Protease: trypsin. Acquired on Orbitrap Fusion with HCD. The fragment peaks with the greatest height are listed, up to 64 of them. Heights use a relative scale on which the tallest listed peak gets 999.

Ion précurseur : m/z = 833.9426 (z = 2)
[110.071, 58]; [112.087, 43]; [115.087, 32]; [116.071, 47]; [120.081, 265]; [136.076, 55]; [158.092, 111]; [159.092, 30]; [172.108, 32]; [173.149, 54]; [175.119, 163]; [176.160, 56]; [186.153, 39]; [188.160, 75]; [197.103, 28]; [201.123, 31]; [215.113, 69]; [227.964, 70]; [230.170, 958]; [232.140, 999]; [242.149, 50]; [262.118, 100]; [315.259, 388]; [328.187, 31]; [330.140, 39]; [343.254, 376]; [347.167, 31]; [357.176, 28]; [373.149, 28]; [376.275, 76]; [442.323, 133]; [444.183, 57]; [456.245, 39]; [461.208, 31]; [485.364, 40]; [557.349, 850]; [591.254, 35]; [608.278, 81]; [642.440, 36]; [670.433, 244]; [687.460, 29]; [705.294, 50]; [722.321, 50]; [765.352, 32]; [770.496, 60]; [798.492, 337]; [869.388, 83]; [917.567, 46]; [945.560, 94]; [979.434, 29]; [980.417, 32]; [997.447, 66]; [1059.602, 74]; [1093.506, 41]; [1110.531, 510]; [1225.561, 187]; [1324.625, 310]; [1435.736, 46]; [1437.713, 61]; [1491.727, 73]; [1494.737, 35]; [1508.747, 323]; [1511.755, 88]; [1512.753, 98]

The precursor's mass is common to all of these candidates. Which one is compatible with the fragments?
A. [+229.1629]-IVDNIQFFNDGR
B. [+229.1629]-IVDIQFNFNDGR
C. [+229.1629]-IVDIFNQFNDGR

B = [+229.1629]-IVDIQFNFNDGR.

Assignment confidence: 99%
Explained peaks:
175.12	y1
232.14	y2
347.17	y3
461.21	y4
608.28	y5
722.32	y6
869.39	y7
997.45	y8
1110.53	y9
1225.56	y10
1324.63	y11
343.25	b1
442.32	b2
557.35	b3
670.43	b4
798.49	b5
945.56	b6
1059.60	b7
1435.74	b10
158.09	y1-NH3
215.11	y2-NH3
330.14	y3-NH3
444.18	y4-NH3
591.25	y5-NH3
705.29	y6-NH3
979.43	y8-H2O
980.42	y8-NH3
1093.51	y9-NH3
315.26	a1
642.44	a4
770.50	a5
917.57	a6
242.15	IQ internal
262.12	FN internal
328.19	VDI internal
357.18	DIQ internal
456.25	VDIQ internal
112.09	imm(R-NH3)
120.08	imm(F)
230.17	cleaved tag